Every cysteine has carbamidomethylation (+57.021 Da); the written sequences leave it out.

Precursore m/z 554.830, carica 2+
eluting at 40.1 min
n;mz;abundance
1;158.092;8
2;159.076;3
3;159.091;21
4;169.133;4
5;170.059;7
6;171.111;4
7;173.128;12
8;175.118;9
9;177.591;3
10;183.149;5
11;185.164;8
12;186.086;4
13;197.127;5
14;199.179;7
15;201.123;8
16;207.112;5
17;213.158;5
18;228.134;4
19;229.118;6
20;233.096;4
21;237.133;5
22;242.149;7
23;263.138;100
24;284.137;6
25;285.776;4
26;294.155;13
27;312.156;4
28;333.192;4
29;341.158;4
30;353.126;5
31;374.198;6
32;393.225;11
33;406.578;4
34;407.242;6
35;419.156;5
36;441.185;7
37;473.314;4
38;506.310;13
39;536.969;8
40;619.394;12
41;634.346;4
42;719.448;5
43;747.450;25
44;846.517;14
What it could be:
- VGHVLLQVPF, secure
Formula: C54H85N13O12
Calculated monoisotopic mass: 1107.6441 Da
Intensity explained: 56%
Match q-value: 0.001
Observed mass: 1107.645 Da
Fragment assignments: y2 263.138, b3 294.155, b4 393.225, b5 506.310, b6 619.394, b7 747.450, b8 846.517, internal-VP-CO 169.133, internal-VL-CO 185.164, internal-VP 197.127, internal-VL 213.158, internal-QV 228.134, internal-HV 237.133, internal-LQ 242.149, internal-GHVL 407.242

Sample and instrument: Sample species: Nicotiana benthamiana. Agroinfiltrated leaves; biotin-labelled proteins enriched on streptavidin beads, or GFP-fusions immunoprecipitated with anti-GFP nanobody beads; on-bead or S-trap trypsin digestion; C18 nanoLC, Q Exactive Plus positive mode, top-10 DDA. Sample details: material: leaf; treatment: biotin labelling; time: 30 min; extract: streptavidin enrichment of biotinylated proteins. The digestion used trypsin. These are HCD spectra.